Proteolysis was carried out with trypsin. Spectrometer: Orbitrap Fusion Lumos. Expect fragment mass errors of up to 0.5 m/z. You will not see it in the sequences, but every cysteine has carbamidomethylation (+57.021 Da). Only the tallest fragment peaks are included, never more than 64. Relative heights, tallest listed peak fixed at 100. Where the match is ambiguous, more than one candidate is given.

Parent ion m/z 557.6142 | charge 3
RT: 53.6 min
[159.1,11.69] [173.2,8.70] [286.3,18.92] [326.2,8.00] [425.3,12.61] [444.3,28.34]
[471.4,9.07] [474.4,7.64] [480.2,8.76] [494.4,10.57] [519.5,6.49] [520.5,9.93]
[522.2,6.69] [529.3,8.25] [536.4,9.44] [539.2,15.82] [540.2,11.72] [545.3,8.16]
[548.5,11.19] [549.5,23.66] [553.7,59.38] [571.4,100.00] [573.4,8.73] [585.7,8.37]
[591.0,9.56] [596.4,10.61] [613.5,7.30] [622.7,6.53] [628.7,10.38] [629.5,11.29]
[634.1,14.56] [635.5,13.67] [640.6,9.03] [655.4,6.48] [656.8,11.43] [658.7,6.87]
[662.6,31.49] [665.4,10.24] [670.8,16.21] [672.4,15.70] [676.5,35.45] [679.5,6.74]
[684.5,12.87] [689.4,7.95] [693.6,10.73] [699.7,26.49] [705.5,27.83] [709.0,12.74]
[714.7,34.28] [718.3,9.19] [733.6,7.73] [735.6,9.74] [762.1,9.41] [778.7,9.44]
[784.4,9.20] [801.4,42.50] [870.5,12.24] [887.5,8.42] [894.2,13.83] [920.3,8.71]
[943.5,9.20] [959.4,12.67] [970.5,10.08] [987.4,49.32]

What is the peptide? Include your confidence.
NSSHFVEWIPNNVK, 99%

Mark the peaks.
W immonium at 159.1; y5++ at 286.3; y4 at 474.4; b8++ at 494.4; a5 at 545.3; y5 at 571.4; b5 at 573.4; b6-NH3 at 655.4; b6 at 672.4; y6 at 684.5; y12++ at 735.6; b7 at 801.4; y7 at 870.5; b8 at 987.4

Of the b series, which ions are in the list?
b5, b6, b7 and b8.

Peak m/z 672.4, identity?
m/z 672.4 is labelled b6, which refers to the first 6 residues (NSSHFV), charge 1+.

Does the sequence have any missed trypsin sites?
No.